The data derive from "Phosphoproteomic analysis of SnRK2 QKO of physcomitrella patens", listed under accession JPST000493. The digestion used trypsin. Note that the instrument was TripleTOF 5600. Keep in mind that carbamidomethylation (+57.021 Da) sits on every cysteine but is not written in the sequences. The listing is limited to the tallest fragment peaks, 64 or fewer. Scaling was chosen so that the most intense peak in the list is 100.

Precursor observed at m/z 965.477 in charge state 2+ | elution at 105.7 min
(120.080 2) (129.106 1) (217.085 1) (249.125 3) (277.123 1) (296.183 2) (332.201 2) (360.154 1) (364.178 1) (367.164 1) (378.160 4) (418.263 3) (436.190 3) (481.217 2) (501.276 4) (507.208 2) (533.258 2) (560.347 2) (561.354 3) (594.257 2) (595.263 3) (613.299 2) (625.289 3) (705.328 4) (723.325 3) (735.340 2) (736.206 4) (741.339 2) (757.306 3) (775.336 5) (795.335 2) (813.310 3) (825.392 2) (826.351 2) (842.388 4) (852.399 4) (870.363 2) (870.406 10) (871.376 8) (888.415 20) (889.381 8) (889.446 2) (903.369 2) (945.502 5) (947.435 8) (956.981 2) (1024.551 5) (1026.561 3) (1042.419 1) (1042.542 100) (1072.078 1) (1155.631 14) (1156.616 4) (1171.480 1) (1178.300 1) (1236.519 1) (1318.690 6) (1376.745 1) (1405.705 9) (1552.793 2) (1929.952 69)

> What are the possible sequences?
1. FETFSYLPPLSDDSIAK [near certain]

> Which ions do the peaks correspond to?
y4 418.263 | y7 +SDD 735.340 | y9 +PL 945.502 | y10 +P 1042.542 | y11 +L 1155.631 | y12 +Y 1318.690 | y13 +S 1405.705 | y14 +F 1552.793 | b2 +FE 277.123 | b3 +T 378.160 | b6 +FSY 775.336 | b7 +L 888.415 | y10-H2O 1024.551 | b3-H2O 360.154 | b5-H2O 594.257 | b6-H2O 757.306 | b7-H2O 870.406 | a2 249.125 | precursor-NH3(2+) 956.981 | precursor 1929.952 | immonium F 120.080

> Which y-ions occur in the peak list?
y4, y7, y9, y10, y11, y12, y13 and y14.

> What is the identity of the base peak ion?
Ion: y10. m/z: 1042.542. Corresponds to the last 10 residues (PPLSDDSIAK), charge 1+.

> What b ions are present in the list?
b2, b3, b6 and b7.